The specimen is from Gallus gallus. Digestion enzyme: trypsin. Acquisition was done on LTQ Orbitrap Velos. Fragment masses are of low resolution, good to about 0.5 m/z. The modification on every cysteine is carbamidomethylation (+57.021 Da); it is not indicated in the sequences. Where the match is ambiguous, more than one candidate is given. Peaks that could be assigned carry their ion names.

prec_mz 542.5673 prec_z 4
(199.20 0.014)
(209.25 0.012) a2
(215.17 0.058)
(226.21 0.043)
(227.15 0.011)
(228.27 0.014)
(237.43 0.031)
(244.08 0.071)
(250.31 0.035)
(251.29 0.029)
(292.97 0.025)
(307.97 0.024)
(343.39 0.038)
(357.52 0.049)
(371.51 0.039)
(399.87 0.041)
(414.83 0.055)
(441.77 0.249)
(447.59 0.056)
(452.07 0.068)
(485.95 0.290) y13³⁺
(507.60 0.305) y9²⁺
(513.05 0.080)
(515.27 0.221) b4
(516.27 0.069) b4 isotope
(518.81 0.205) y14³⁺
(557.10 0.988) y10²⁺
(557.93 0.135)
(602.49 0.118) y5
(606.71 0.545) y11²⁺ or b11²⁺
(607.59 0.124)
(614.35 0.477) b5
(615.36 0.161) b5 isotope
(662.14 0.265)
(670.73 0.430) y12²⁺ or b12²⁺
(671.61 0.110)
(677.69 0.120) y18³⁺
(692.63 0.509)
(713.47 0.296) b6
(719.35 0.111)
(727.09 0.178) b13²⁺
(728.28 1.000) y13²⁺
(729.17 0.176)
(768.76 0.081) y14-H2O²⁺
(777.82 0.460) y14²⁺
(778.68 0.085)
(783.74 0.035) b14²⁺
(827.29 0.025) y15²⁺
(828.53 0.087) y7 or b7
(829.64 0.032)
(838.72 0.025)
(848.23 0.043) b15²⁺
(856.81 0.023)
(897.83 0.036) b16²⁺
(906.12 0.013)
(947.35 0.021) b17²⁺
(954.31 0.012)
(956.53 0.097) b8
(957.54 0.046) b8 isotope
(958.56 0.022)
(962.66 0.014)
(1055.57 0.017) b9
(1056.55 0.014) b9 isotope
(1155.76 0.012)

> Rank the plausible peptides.
HVDYVVDQVVGKLIEVVKK - high

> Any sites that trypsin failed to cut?
n = 2; after K12 and K18.

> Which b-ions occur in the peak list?
b4, b5, b6, b8, b9, b13, b14, b15, b16 and b17.